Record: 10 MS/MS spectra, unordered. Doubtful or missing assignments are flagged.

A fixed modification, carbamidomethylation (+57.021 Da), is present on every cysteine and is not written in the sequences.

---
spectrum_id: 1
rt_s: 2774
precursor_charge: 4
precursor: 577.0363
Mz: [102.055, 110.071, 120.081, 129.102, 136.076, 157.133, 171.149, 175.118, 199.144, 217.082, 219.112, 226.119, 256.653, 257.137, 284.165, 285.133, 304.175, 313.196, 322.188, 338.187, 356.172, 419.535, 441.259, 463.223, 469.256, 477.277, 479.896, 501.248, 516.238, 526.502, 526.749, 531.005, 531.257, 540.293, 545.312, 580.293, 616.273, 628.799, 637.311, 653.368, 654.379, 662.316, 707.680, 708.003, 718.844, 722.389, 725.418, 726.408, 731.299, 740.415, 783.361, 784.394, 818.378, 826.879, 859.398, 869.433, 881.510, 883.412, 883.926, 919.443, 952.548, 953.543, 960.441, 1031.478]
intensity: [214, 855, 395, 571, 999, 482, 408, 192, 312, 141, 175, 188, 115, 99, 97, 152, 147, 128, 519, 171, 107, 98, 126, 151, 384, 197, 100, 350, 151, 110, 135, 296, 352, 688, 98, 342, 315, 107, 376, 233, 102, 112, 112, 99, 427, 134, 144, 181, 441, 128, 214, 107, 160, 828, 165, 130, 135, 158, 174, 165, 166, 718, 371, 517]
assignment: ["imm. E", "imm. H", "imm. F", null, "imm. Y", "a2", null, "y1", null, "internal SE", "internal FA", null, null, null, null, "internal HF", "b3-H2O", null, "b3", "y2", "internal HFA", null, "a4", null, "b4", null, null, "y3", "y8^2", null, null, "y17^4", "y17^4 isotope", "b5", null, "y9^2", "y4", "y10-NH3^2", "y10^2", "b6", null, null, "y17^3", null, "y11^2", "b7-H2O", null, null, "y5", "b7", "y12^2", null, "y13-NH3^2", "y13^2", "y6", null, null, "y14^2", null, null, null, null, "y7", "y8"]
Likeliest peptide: ALHFAISEYNKATKDDYYR
Confidence in the match: 0.99
Not ruled out: none found
Formula: C105H153N27O32 | Precursor error: -0.6 ppm | Backbone bonds with an ion: 17 of 18 | Taxon: Homo sapiens

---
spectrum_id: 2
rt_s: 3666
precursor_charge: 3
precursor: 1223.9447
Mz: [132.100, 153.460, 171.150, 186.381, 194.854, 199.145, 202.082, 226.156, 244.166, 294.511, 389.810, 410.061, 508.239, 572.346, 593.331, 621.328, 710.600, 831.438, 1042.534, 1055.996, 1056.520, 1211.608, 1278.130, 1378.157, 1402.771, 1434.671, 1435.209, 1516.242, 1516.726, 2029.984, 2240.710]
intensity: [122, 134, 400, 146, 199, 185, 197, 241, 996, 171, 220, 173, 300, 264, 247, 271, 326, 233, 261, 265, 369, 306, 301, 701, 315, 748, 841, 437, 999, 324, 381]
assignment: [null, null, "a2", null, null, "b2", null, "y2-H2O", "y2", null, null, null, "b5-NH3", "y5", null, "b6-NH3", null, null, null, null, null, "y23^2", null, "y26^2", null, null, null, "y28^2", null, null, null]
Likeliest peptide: VVDNPIYLSDMGAALTGAESHELQDVLEETNIPK at M+1
Confidence in the match: 0.60
Not ruled out: none found

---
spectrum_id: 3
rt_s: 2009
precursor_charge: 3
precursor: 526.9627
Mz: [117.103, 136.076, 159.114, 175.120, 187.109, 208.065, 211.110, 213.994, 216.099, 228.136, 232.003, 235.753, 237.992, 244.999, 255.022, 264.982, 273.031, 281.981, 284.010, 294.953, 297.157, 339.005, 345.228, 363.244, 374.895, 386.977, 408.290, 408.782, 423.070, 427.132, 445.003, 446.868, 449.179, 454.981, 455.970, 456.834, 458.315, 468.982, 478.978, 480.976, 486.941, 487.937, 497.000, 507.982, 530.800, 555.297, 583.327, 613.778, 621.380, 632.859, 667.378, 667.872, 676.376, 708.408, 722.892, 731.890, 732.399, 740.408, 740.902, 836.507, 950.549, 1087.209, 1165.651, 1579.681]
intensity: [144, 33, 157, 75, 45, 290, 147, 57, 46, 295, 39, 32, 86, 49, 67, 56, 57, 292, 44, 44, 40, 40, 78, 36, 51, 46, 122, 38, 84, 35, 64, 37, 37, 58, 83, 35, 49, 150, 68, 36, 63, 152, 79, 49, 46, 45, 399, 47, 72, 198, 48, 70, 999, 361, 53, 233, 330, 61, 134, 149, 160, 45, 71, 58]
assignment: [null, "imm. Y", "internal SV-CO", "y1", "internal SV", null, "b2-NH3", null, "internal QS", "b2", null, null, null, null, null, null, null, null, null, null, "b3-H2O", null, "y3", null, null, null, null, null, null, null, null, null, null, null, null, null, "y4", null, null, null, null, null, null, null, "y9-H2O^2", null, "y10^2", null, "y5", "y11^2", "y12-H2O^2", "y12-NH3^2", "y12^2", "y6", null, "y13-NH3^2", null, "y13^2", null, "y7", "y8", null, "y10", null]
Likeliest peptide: VQSVSQNKSYLAVR
Confidence in the match: 0.99
Not ruled out: none found
Formula: C68H115N21O22 | Precursor error: +8.7 ppm | Backbone bonds with an ion: 11 of 13 | Taxon: Homo sapiens

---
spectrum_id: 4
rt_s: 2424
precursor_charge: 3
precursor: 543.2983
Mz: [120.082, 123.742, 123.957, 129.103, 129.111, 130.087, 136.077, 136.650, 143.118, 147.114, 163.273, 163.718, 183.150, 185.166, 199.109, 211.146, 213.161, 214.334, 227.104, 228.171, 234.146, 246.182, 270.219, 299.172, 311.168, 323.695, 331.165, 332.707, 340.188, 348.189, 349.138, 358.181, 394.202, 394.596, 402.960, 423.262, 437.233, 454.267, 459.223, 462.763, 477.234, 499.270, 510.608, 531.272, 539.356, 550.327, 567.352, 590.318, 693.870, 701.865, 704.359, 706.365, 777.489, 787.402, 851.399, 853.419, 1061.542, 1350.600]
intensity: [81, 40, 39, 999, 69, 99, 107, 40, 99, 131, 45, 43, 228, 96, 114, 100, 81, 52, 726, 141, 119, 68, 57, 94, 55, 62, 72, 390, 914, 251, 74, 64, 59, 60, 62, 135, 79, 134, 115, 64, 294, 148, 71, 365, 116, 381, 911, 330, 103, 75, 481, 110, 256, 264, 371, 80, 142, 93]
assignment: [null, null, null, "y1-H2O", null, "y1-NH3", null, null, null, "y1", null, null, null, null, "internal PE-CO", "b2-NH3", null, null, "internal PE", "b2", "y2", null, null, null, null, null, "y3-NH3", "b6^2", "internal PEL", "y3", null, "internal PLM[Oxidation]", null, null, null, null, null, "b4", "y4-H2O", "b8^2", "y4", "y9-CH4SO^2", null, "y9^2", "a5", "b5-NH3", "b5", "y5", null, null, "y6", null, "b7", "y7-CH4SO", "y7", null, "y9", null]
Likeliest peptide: KVPELPLM[Oxidation]NLENSK
Confidence in the match: 0.99
Not ruled out: none found
Formula: C71H122N18O23S | Precursor error: +4.9 ppm | Backbone bonds with an ion: 11 of 13 | Taxon: Homo sapiens

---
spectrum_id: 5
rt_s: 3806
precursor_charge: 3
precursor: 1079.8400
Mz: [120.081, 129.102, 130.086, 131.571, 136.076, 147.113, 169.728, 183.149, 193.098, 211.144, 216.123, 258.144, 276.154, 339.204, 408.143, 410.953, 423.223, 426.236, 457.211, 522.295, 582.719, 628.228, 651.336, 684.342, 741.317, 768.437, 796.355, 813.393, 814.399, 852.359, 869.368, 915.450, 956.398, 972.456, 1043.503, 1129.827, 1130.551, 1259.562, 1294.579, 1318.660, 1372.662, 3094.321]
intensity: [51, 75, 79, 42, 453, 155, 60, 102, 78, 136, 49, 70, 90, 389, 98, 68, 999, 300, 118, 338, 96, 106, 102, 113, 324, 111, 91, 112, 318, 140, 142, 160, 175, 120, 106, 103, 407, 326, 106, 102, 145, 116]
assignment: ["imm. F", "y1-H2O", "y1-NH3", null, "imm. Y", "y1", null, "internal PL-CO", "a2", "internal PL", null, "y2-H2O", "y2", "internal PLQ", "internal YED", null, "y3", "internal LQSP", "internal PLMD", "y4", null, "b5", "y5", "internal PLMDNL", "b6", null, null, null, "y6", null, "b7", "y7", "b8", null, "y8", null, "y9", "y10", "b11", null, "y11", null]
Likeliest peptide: GYEDYLQSPLQPLMDNLESQTYEVFEK at M+1
Confidence in the match: 0.75
Not ruled out: GYEDYLQSPLQPLMDN[Deamidated]LESQTYEVFEK (0.15)
Taxon: Homo sapiens

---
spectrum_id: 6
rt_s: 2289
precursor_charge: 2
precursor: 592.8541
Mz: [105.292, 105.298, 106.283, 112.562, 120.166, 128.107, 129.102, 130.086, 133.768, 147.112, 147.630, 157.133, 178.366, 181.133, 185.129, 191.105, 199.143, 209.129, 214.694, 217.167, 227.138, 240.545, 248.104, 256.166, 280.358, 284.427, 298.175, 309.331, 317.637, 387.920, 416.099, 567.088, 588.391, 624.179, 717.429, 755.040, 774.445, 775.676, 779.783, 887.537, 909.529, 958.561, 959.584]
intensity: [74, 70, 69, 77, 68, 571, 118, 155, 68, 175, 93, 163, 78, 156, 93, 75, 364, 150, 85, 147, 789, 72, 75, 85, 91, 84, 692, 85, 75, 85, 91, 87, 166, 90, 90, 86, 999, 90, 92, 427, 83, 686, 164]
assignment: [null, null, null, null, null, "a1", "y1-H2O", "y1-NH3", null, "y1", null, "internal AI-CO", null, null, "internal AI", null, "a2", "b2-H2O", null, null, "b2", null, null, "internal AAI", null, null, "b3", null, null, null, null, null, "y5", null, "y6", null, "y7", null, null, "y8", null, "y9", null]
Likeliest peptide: [Acetyl]-LAAIGEATRLK
Confidence in the match: 0.99
Not ruled out: none found
Formula: C52H93N15O16 | Precursor error: +1.0 ppm | Backbone bonds with an ion: 6 of 10 | Taxon: Homo sapiens

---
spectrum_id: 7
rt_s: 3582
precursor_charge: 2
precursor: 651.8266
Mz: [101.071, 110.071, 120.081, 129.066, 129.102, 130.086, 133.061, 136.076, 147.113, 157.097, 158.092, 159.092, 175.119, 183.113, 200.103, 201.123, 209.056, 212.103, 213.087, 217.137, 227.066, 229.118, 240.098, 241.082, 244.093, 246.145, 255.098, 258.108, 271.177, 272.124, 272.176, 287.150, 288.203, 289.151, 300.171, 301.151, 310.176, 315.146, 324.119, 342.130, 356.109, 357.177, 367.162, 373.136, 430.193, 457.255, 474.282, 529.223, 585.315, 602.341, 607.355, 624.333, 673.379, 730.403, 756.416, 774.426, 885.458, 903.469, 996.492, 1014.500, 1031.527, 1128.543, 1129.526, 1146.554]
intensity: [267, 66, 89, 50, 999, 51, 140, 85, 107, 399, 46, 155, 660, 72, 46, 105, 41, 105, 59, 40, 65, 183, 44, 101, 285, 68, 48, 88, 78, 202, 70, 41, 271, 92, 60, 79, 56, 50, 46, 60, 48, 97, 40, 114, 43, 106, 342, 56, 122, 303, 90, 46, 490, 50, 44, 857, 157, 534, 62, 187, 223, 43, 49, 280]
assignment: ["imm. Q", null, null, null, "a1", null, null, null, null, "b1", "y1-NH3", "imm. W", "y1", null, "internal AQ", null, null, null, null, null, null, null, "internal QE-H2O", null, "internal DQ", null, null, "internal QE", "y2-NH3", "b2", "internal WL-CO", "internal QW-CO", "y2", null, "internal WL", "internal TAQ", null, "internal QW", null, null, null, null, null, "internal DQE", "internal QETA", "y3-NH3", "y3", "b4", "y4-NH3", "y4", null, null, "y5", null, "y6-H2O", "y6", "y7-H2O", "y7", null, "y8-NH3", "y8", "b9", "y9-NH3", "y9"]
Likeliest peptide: [Carbamyl]-LDQETAQWLR
Confidence in the match: 0.99
Not ruled out: none found
Formula: C56H87N17O19 | Precursor error: +1.7 ppm | Backbone bonds with an ion: 9 of 9 | Taxon: Homo sapiens

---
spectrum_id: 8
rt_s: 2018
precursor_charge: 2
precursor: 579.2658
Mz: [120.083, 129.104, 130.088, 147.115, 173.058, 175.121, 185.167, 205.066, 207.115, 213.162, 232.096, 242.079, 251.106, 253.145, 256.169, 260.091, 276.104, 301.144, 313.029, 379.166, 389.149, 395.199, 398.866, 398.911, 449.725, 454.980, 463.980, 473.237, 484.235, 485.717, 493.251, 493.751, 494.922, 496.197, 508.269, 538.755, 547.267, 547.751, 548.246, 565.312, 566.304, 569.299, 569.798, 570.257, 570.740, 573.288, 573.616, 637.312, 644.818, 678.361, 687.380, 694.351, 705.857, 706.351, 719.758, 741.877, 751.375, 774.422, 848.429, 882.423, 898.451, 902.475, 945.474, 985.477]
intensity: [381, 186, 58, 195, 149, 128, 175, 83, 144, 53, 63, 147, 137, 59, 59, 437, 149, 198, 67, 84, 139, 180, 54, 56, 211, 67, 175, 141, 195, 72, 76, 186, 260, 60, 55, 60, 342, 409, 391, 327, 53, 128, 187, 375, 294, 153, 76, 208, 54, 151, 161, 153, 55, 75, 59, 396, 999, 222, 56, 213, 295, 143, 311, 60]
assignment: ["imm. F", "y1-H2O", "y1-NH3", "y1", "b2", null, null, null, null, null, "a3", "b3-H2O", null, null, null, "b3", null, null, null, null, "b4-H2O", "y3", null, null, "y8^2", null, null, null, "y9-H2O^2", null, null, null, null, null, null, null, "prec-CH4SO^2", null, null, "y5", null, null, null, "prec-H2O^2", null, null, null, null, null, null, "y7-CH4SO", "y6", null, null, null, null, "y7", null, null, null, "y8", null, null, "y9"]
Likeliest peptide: DGSFGEGLTM[Oxidation]K
Confidence in the match: 0.99
Not ruled out: none found
Formula: C48H76N12O19S | Precursor error: +8.6 ppm | Backbone bonds with an ion: 7 of 10 | Taxon: Homo sapiens

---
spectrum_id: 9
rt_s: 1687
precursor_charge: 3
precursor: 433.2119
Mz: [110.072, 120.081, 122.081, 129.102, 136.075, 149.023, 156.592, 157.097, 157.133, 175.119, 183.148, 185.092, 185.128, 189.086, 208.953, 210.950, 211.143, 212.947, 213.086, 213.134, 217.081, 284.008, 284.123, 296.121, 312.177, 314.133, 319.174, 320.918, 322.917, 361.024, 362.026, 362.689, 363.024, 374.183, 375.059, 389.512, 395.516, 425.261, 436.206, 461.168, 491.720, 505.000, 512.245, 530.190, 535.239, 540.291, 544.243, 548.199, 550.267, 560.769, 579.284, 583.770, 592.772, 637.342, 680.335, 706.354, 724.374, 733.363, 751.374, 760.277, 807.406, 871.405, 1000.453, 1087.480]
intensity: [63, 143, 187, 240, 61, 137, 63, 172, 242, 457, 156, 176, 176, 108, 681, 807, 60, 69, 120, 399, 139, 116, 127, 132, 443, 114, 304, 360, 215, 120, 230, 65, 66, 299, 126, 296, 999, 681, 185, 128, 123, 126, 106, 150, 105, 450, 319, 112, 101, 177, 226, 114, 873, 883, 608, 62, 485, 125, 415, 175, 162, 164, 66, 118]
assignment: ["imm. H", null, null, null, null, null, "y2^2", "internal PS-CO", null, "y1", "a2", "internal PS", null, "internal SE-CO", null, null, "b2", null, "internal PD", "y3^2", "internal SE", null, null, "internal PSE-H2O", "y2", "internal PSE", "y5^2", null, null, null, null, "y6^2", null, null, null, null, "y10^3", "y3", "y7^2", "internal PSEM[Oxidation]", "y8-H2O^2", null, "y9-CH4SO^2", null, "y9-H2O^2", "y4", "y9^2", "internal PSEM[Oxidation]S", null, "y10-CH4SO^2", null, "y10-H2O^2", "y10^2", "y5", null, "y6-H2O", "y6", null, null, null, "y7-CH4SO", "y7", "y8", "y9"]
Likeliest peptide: LPSEM[Oxidation]SPDLHR
Confidence in the match: 0.99
Not ruled out: none found
Formula: C54H88N16O19S | Precursor error: +0.5 ppm | Backbone bonds with an ion: 10 of 10 | Taxon: Homo sapiens

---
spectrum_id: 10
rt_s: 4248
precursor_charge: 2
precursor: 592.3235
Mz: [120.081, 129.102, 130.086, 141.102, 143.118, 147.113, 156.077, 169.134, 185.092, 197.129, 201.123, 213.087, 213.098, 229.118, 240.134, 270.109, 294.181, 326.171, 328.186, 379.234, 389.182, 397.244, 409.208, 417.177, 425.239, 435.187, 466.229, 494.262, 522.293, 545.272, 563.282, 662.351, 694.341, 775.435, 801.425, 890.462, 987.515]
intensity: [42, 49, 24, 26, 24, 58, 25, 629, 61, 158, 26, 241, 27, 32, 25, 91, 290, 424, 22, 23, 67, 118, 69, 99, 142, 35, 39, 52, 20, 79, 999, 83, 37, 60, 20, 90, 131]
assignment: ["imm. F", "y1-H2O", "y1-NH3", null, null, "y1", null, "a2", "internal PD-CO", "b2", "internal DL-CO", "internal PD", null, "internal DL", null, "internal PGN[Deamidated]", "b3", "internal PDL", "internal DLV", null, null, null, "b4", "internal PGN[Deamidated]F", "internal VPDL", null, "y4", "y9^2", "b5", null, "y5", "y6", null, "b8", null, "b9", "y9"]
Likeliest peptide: PVPDLVPGN[Deamidated]FK
Confidence in the match: 0.99
Not ruled out: none found
Formula: C56H86N12O16 | Precursor error: +3.4 ppm | Backbone bonds with an ion: 9 of 10 | Taxon: Homo sapiens

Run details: Organism of origin: Homo sapiens. Digestion enzyme: trypsin. Fragmentation type: HCD.